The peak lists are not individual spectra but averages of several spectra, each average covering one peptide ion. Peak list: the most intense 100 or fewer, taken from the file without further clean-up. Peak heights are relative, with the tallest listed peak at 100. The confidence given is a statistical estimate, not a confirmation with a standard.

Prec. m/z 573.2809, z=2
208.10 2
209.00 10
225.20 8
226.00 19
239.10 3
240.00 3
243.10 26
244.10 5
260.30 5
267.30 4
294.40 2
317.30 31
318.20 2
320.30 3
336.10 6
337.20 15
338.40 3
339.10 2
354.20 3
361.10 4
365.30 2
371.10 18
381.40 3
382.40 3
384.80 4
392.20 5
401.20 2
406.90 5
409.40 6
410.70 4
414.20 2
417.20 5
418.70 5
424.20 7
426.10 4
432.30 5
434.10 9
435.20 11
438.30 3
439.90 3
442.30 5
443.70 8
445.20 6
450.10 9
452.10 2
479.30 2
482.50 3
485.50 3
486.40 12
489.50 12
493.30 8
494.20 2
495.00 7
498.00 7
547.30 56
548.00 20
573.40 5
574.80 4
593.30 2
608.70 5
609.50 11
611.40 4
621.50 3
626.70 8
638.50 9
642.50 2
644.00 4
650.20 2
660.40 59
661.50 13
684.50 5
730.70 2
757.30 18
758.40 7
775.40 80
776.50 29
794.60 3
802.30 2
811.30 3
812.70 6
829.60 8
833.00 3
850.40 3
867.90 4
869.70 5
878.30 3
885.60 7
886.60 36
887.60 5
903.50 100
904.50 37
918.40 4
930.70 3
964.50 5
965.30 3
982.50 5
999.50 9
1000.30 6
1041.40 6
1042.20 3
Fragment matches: 260.30 is y2, 317.30 is y3, 660.40 is y7, 775.40 is y8, 903.50 is y9, 243.10 is b2, 371.10 is b3, 486.40 is b4, 999.50 is b10, 225.20 is b2-H2O, 226.00 is b2-NH3, 354.20 is b3-NH3, 982.50 is b10-NH3, 661.50 is y7 M+1, 776.50 is y8 M+1, 904.50 is y9 M+1
Sequence: NQQDSAGQGLK (prob. 99%)
Modified residues: none | Calculated monoisotopic mass: 1144.5473 Da | From protein: Uncharacterized amino-acid permease PB2B2.01 (SPBPB2B2.01, Q9HDV2) | Location: 70-80 | Order not shown by the fragments: N1-Q2, S5-Q8

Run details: Sampled organism(s): Schizosaccharomyces pombe. Fragmentation | CID. Fragment m/z values are accurate only to about 0.5.